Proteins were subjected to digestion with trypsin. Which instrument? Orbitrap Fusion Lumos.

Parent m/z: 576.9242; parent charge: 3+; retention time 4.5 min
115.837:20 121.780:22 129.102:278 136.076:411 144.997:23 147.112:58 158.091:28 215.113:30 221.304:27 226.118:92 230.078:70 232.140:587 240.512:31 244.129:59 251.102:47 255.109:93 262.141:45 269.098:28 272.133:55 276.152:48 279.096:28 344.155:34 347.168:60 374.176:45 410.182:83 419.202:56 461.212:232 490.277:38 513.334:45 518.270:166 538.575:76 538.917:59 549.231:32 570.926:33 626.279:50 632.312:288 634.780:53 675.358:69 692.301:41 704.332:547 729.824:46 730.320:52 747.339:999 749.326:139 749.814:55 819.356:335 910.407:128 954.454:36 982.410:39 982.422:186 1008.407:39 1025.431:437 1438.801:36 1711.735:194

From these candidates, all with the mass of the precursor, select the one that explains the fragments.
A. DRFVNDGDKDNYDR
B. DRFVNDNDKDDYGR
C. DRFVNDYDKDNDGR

Choice C (DRFVNDYDKDNDGR). In terms of matched b and y ions, the counts are 8 for A, 10 for B and 18 for C.

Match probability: 99%
Marked peaks: 136.076: imm(Y), 158.091: y1-NH3, 215.113: y2-NH3, 230.078: internal-ND, 232.140: y2, 244.129: internal-DK, 251.102: internal-DY-CO, 255.109: b2-NH3, 272.133: b2, 279.096: internal-DY, 344.155: y6-NH3++, 347.168: y3, 374.176: b6++, 410.182: y7++, 419.202: b3, 461.212: y4, 490.277: a4, 518.270: b4, 549.231: y9++, 570.926: precursor-H2O+++, 626.279: b10-NH3++, 632.312: b5, 634.780: b10++, 704.332: y6, 730.320: b6-NH3, 747.339: b6, 749.326: b12++, 819.356: y7, 910.407: b7, 982.422: y8, 1008.407: b8-NH3, 1025.431: b8